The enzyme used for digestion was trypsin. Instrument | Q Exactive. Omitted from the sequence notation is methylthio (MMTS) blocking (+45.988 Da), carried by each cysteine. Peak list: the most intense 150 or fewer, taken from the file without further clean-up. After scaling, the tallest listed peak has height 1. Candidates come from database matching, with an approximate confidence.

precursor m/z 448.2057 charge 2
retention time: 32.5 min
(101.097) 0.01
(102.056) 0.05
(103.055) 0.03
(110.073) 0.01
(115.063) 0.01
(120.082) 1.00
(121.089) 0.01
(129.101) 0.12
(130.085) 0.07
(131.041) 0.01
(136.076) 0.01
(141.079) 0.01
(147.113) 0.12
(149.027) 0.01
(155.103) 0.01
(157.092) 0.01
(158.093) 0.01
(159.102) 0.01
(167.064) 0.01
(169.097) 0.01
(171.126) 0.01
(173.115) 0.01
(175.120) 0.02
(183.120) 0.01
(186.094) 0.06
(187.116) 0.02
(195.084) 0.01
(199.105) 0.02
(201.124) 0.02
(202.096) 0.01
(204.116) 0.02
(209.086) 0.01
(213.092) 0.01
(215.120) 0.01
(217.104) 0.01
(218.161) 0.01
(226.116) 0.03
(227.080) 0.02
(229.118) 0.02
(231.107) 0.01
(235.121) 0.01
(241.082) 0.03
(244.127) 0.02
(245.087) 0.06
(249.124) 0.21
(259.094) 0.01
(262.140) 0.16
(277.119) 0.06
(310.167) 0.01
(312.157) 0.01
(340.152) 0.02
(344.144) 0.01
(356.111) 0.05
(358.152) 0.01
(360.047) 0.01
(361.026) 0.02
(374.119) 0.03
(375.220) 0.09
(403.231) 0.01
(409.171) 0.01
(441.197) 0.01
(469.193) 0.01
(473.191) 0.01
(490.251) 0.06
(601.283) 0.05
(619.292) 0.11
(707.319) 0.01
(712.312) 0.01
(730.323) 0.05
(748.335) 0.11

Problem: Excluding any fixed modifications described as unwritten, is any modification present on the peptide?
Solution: No.

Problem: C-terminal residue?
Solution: Lysine (K)

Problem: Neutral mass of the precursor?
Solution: 894.397 Da, calculated as (m/z − 1.00728) × 2.

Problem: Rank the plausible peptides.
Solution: FEEDLDK (99%)

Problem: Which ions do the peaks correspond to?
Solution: 102.06 is imm. E; 120.08 is imm. F; 129.10 is y1-H2O; 130.09 is y1-NH3; 147.11 is y1; 201.12 is internal DL-CO; 229.12 is internal DL; 241.08 is internal EE-H2O; 244.13 is y2-H2O; 249.12 is a2; 259.09 is internal EE; 262.14 is y2; 277.12 is b2; 344.14 is internal DLD; 356.11 is internal EED-H2O; 374.12 is internal EED; 375.22 is y3; 473.19 is internal EDLD; 490.25 is y4; 601.28 is y5-H2O; 619.29 is y5; 730.32 is y6-H2O; 748.34 is y6

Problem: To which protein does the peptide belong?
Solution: Formate dehydrogenase, mitochondrial (FDH1, Q07511), residues 240 to 246; number of other genes with the same peptide: 1.

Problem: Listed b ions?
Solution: b2.

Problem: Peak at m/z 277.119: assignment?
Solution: Peak at m/z 277.119, assigned b2: the first 2 residues (FE), charge 1+.